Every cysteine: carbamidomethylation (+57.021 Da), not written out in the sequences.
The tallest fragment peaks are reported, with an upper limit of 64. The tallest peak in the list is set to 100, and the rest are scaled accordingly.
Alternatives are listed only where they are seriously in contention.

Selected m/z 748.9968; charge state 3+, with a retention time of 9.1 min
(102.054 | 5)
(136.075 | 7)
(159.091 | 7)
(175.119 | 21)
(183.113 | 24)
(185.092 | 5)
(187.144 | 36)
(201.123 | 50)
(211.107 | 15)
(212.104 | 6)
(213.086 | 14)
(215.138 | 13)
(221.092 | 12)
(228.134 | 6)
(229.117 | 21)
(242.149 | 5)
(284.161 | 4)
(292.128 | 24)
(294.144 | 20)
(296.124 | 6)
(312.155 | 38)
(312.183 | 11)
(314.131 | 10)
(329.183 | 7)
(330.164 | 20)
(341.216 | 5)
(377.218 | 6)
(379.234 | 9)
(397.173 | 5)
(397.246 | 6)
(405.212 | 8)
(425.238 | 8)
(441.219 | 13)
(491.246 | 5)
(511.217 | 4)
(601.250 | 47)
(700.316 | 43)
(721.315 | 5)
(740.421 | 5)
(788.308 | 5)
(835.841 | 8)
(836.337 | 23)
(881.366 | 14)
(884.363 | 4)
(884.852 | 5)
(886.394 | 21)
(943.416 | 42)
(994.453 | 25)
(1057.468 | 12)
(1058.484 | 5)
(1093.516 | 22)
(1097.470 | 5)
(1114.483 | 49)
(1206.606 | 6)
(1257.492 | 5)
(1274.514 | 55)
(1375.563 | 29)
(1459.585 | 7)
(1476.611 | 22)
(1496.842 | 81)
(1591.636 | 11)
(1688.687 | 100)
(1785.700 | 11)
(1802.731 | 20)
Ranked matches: {"EVTINPDTTCGNGWVCEHR": "99%"}
Theoretical neutral mass: 2243.9688 Da; Share of listed intensity explained: 73%; Bonds covered: 17 of 18; Observed mass: 2243.969 Da; Order not shown by the fragments: E1-V2
Matched peaks: 102.054 is a1, 159.091 is immonium W, 175.119 is y1, 185.092 is internal-PD-CO, 187.144 is internal-TI-CO, 201.123 is a2, 211.107 is b2-H2O, 212.104 is internal-NP, 213.086 is internal-PD, 215.138 is internal-TI, 228.134 is internal-IN, 229.117 is b2, 292.128 is y4-H2O++, 312.155 is b3-H2O, 312.183 is y2, 329.183 is internal-TIN, 330.164 is b3, 425.238 is b4-H2O, 441.219 is y3, 601.250 is y4, 700.316 is y5, 835.841 is y14-H2O++, 836.337 is y14-NH3++, 886.394 is y6, 943.416 is y7, 1057.468 is y8, 1097.470 is y9-NH3, 1114.483 is y9, 1257.492 is y10-NH3, 1274.514 is y10, 1375.563 is y11, 1459.585 is y12-NH3, 1476.611 is y12, 1591.636 is y13, 1688.687 is y14, 1785.700 is y15-NH3, 1802.731 is y15

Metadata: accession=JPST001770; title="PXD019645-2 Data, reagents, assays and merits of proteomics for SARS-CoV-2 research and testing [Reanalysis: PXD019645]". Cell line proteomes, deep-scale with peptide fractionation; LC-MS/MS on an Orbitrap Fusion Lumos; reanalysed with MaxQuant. The peptides result from digestion with trypsin. Recorded on Orbitrap Fusion Lumos.